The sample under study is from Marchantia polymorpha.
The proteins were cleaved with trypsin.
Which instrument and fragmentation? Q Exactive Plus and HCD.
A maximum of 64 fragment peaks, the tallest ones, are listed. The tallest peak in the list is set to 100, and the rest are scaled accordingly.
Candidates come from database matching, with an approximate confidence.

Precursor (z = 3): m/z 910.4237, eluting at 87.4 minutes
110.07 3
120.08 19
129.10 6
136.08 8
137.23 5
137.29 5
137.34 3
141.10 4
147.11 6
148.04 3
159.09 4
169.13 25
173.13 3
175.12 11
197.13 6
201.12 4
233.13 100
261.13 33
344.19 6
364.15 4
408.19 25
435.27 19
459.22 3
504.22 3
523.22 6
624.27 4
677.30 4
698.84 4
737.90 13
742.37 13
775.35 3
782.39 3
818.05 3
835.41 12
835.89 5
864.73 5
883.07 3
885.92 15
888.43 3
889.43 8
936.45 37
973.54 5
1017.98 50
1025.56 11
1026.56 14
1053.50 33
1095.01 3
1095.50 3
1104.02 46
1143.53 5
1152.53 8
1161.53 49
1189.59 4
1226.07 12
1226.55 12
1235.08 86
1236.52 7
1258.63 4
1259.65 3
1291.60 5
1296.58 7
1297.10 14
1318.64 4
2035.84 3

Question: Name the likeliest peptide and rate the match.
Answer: M[Oxidation]IFDTAYTTGESPRPEFYGDLFR, 0.99

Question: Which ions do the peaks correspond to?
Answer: 120.08 imm. F | 136.08 imm. Y | 175.12 y1 | 197.13 b2-64 | 233.13 a2 | 261.13 b2 | 344.19 b3-64 | 408.19 b3 | 435.27 y3 | 459.22 b4-64 | 523.22 b4 | 624.27 b5 | 677.30 b6-18 | 698.84 y11^2 | 742.37 y12^2 | 835.41 y14^2 | 885.92 y15^2 | 936.45 y16^2 | 1017.98 y17^2 | 1053.50 y18^2 | 1095.01 y19-18^2 | 1095.50 y19-17^2 | 1104.02 y19^2 | 1143.53 y9 | 1152.53 y20-18^2 | 1161.53 y20^2 | 1226.07 y21-18^2 | 1226.55 y21-17^2 | 1235.08 y21^2 | 1291.60 y22^2

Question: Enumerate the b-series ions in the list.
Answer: b2, b3, b4 and b5.

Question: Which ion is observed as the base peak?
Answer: The signal at m/z 233.13 corresponds to a2, namely the first 2 residues (MI), charge 1+, minus CO.

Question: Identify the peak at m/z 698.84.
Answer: m/z 698.84 = y11^2; the last 11 residues (PRPEFYGDLFR), charge 2+.

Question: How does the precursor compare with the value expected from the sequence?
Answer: Calculated m/z 910.4232 implies an error of +0.5 ppm.